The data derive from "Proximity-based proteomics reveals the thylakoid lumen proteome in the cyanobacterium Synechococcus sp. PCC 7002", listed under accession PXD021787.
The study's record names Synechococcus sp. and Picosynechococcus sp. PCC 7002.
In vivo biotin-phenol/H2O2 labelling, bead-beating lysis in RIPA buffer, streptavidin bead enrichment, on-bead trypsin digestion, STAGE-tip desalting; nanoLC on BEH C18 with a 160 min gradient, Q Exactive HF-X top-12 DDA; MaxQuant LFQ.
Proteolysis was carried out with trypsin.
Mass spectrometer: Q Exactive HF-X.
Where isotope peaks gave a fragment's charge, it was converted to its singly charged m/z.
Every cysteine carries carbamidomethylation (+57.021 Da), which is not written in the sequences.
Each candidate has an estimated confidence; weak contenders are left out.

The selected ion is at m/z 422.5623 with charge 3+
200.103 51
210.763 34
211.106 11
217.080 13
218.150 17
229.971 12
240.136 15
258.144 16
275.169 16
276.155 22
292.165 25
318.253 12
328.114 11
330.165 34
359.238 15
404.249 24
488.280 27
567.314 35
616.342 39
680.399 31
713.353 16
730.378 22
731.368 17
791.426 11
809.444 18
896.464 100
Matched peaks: y2 276.155 | y3 404.249 | y4 567.314 | y5 680.399 | y6 809.444 | y7 896.464 | y2-H2O 258.144 | y6-H2O 791.426 | SEL internal 330.165
Call: AVAQSELYKEK
Assignment confidence: very strong
Competing matches: none close
Mods: none
Formula: C56H92N14O19
Calculated mass: 1264.6663 Da
Share of listed intensity explained: 45%
Protein match: Phycobilisome 32.3 kDa linker polypeptide, phycocyanin-associated, rod (cpcC, Q05237)
Measured neutral mass: 1264.665 Da